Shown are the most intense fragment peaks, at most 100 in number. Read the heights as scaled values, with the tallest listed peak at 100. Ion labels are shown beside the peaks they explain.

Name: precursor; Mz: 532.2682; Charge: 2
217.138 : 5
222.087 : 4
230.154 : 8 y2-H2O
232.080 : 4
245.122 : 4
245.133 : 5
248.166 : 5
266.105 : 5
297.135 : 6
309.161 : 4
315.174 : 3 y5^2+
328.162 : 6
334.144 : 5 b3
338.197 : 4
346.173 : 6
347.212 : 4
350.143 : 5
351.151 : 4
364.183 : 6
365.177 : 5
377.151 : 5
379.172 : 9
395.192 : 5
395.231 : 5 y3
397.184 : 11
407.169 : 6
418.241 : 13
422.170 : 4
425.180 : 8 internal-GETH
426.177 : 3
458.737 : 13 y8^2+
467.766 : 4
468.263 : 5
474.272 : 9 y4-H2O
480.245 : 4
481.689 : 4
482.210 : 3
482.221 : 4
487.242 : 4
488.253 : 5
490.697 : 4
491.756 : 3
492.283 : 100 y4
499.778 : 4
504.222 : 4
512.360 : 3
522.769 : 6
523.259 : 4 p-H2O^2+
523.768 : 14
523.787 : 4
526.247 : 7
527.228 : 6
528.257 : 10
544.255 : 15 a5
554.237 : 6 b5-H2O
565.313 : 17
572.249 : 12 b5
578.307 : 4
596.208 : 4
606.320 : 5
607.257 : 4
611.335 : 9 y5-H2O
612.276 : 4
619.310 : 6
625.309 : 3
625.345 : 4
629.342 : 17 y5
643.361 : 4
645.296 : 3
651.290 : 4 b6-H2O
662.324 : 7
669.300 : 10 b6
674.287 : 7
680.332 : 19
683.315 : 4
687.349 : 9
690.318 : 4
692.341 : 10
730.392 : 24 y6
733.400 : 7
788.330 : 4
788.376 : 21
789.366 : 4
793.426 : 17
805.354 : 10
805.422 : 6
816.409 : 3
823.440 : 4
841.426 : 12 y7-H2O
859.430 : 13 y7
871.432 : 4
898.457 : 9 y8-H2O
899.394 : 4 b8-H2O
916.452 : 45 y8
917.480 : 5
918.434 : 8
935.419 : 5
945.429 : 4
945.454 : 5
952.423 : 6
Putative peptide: FGETHPFTK (confidence 99%)
Modifications: none
Chemical formula: C50H70N12O14
Explained intensity: 42%
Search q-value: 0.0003
From protein: Leukotriene A-4 hydrolase (LTA4H, P09960)
Residues: 357-365
Protein's organism: Homo sapiens
Measured neutral mass: 1062.522 Da
Termini: one end was not made by the enzyme

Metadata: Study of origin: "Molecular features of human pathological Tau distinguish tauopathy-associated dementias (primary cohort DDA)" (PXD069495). The sample was obtained from Homo sapiens. Sample details: material: cerebral cortex; clinical group: Alzheimer disease; extract: sarkosyl-insoluble fraction. Digestion of the proteins employed trypsin. Spectrometer: timsTOF Pro.